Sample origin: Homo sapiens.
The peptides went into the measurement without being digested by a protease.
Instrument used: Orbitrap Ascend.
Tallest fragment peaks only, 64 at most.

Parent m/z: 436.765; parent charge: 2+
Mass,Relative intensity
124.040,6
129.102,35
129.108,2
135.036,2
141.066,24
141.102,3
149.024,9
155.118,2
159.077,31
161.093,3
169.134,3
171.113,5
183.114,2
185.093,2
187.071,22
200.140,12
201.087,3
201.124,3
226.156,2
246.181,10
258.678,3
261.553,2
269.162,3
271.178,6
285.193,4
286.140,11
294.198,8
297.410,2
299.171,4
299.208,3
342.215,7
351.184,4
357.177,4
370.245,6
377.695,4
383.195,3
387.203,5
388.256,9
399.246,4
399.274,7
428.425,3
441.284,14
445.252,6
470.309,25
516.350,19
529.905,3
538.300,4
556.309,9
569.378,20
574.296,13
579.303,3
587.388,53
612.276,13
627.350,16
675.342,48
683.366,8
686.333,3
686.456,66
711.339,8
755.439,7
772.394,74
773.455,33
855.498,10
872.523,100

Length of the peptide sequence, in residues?
9 residues long.

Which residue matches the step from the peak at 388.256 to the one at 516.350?
The gap amounts to 128.094; the matching residue is lysine (K) at residue mass 128.095.

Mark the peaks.
872.52 [precursor], 686.46 [y7], 587.39 [y6], 159.08 [a2], 187.07 [b2], 516.35 [y5], 627.35 [b7], 286.14 [b3], 246.18 [y2], 388.26 [y4], 556.31 [b6], 294.20 [y6^2], 342.22 [AKAA internal], 755.44 [b8], 399.27 [KAAK internal], 370.25 [y4-H2O], 271.18 [AKA internal], 538.30 [b6-H2O], 399.25 [y8-H2O^2], 357.18 [b4], 258.68 [y5^2], 299.21 [y3-H2O]

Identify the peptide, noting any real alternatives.
GEVAKAAKV (very high, 99%)

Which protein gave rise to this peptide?
Interleukin-1 receptor accessory protein (IL1RAP, Q9NPH3), residues 339 to 347.

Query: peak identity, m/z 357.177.
m/z 357.177: b4, the first 4 residues (GEVA), charge 1+.

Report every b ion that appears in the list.
b2, b3, b4, b6, b7 and b8.